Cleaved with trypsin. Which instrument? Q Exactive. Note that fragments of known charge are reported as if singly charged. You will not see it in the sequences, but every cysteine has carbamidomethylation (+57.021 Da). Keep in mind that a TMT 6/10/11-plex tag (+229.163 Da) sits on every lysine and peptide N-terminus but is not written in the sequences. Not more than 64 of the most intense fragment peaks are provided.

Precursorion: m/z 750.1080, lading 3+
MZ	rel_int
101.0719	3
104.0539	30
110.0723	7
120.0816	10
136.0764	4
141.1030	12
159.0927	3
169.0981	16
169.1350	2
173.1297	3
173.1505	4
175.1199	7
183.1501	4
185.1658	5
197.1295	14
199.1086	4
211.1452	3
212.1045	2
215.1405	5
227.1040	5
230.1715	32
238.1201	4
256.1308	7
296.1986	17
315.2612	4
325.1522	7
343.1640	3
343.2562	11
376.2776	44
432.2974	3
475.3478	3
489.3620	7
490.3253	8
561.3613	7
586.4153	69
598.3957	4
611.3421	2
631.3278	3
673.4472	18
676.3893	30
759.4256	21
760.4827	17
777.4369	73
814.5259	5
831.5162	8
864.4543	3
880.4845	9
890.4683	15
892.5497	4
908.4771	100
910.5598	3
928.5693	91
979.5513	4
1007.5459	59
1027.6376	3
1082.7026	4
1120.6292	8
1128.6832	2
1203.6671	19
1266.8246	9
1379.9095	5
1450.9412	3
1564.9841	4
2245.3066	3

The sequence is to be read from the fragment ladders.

The neutral mass is 2247.302 Da for the 3+ precursor at m/z 750.1080.

Reading from the C-terminal end, the y series starts at water plus a proton (19.018):
y1 376.2776: +357.2598 = K(+229.16)
y2 489.3620: +113.0844 = L/I
y3 586.4153: +97.0533 = P
y4 673.4472: +87.0319 = S
y5 760.4827: +87.0355 = S
y6 831.5162: +71.0335 = A
y7 928.5693: +97.0531 = P
y8 1027.6376: +99.0683 = V
y9 1128.6832: +101.0456 = T
Gap between the last y ion and the whole peptide (MH+): 1119.63 = a stretch of undetermined residues

b series from the N-terminal end, starting value H+ (1.007):
b1 343.2562: +342.2489 = L/I with the terminal +229.16
b2 490.3253: +147.0691 = F
b3 561.3613: +71.0360 = A
b4 676.3893: +115.0280 = D
b5 777.4369: +101.0476 = T
b6 908.4771: +131.0402 = M
b7 1007.5459: +99.0688 = V
b8 1120.6292: +113.0833 = L/I

The match is the peptide LFADTMVITVPASSPIK. Its calculated mass is 2247.295 Da. The masses do not tell L from I, so that choice is not read from the ladders.

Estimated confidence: 0.99
Explained peaks:
| m/z | ion |
|---|---|
| 908.4771 | b6 |
| 928.5693 | y7 |
| 777.4369 | b5 |
| 586.4153 | y3 |
| 1007.5459 | b7 |
| 376.2776 | y1 |
| 230.1715 | tag ion |
| 104.0539 | immonium M |
| 676.3893 | b4 |
| 759.4256 | b5-18 |
| 1203.6671 | b9-18 |
| 673.4472 | y4 |
| 760.4827 | y5 |
| 169.0981 | internal PA |
| 890.4683 | b6-18 |
| 197.1295 | internal VP |
| 141.1030 | internal PA-28 |
| 343.2562 | b1 |
| 120.0816 | immonium F |
| 880.4845 | a6 |
| 831.5162 | y6 |
| 490.3253 | b2 |
| 1120.6292 | b8 |
| 489.3620 | y2 |
| 256.1308 | internal PAS |
| 561.3613 | b3 |
| 215.1405 | internal IT |
| 315.2612 | a1 |
| 183.1501 | internal PI-28 |
| 238.1201 | internal PAS-18 |
| 979.5513 | a7 |
| 343.1640 | internal PASS |
| 211.1452 | internal PI |
| 910.5598 | y7-18 |
| 1027.6376 | y8 |
| 169.1350 | internal VP-28 |
| 1128.6832 | y9 |